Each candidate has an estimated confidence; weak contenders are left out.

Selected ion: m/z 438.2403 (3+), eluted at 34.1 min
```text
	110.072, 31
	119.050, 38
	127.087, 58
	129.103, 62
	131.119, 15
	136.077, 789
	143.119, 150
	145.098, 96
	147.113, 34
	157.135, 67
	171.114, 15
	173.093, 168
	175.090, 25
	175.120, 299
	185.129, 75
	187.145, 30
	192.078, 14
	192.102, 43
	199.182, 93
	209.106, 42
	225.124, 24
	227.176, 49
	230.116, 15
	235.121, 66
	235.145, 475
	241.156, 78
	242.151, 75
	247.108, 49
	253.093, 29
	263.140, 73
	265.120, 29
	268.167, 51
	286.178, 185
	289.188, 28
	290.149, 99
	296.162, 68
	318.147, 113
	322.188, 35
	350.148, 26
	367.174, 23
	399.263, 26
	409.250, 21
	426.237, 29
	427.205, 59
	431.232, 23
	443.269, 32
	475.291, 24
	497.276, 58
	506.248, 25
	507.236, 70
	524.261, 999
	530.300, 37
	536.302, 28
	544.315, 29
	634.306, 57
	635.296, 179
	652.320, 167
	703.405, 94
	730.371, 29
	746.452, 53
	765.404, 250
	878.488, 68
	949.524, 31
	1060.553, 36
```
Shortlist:
#1 VYTALLQPHDR, 99%
Formula: C59H93N17O17
Theoretical neutral mass: 1311.6935 Da
Precursor mass error: +4.2 ppm
Share of listed intensity explained: 80%
Bond coverage: 9 of 10
Protein match: Serine hydroxymethyltransferase, mitochondrial (SHMT2, P34897)
Residues: 150-160
Residues the ladder does not order: V1-Y2
Peaks accounted for: 175.120 (y1), 290.149 (y2), 427.205 (y3), 524.261 (y4), 652.320 (y5), 765.404 (y6), 878.488 (y7), 949.524 (y8), 263.140 (b2), 506.248 (y4-H2O), 507.236 (y4-NH3), 634.306 (y5-H2O), 635.296 (y5-NH3), 318.147 (y5-NH3^2), 431.232 (y7-NH3^2), 530.300 (b5-H2O), 235.145 (a2), 145.098 (int. TA-CO), 157.135 (int. AL-CO), 173.093 (int. TA), 185.129 (int. AL), 199.182 (int. LL-CO), 227.176 (int. LL), 235.121 (int. PH), 242.151 (int. LQ), 247.108 (int. YT-H2O), 253.093 (int. HD), 265.120 (int. YT), 268.167 (int. TAL-H2O), 286.178 (int. TAL), 350.148 (int. PHD), 399.263 (int. TALL), 110.072 (immonium H), 136.077 (immonium Y)

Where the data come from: Source organism: Homo sapiens. Frag. method: HCD.